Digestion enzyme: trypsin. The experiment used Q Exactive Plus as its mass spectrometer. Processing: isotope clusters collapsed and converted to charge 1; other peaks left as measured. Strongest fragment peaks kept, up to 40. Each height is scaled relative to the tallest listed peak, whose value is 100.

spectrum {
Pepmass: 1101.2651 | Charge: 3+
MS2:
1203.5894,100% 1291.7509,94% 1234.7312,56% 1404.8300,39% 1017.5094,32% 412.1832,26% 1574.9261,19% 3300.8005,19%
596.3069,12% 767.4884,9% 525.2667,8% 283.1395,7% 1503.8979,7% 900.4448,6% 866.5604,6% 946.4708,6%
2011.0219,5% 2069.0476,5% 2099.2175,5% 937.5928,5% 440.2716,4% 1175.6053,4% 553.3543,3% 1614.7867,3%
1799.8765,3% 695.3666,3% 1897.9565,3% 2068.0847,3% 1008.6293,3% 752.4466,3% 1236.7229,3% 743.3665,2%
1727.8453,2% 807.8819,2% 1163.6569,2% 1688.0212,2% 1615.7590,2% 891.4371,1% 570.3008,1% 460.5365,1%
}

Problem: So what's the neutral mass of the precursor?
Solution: Result 3300.773 Da; calc: (m/z − 1.00728) × 3.

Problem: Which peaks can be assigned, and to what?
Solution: y3 440.2716; y4 553.3543; y6 767.4884; y7 866.5604; y8 937.5928; y9 1008.6293; y11 1234.7312; y12 1291.7509; y13 1404.8300; y14 1503.8979; y14^2 752.4466; y15 1574.9261; y16 1688.0212; y20 2099.2175; b5 570.3008; b8 946.4708; b9 1017.5094; b10 1203.5894; b13^2 743.3665; b14 1614.7867; b14^2 807.8819; b15 1727.8453; b17 1897.9565; b18 2011.0219; b19 2068.0847; b16-NH3^2 891.4371; int. PNA 283.1395; int. PNAE 412.1832; int. PNAEI 525.2667; int. PNAEIA 596.3069

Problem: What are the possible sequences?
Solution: {"NLRADVNYAWPNAEIAVLGPEAAVTIIHRK": "99%"}